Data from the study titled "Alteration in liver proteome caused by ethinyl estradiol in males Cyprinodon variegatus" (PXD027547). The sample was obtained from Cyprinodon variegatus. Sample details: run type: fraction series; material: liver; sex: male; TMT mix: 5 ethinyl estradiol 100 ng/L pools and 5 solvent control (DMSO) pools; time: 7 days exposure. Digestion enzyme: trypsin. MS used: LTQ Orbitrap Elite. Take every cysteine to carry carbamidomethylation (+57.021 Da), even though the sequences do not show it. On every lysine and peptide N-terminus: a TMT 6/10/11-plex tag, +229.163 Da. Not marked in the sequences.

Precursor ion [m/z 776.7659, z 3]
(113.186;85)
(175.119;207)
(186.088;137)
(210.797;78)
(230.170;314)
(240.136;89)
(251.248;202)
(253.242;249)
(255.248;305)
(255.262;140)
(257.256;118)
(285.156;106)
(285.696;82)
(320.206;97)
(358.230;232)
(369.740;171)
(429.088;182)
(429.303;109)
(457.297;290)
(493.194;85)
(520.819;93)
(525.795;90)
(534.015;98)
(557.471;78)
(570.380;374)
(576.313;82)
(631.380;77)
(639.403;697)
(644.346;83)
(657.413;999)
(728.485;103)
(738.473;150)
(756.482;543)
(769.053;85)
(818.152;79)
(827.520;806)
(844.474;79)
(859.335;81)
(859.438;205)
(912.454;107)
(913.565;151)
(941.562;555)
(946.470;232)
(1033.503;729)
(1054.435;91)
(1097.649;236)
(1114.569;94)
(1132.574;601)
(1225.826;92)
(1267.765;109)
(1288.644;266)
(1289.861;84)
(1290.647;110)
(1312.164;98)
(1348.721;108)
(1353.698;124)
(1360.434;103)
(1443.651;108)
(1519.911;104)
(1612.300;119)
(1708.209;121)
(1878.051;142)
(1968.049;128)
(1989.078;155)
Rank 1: QVLSVANVGVVSSSQNNLQR
Assignment confidence: 99%
Other candidates: nothing close
PTMs: only the fixed ones; Formula: C95[13C]4H171N30[15N]O33; Calculated monoisotopic mass: 2327.2760 Da; Error: -0.1 ppm; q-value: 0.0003; Species: Cyprinodon variegatus; Stretches of unproven order: V8-G9, S14-Q15, N16-Q19
Assignments:
175.119 → y1
186.088 → int. AN
230.170 → cleaved tag
285.156 → int. VAN
358.230 → b1
429.303 → a2
457.297 → b2
570.380 → b3
639.403 → b4-H2O
644.346 → y5
657.413 → b4
728.485 → a5
738.473 → b5-H2O
756.482 → b5
827.520 → b6
859.438 → y7
913.565 → a7
941.562 → b7
946.470 → y8
1033.503 → y9
1097.649 → b9
1114.569 → y10-H2O
1132.574 → y10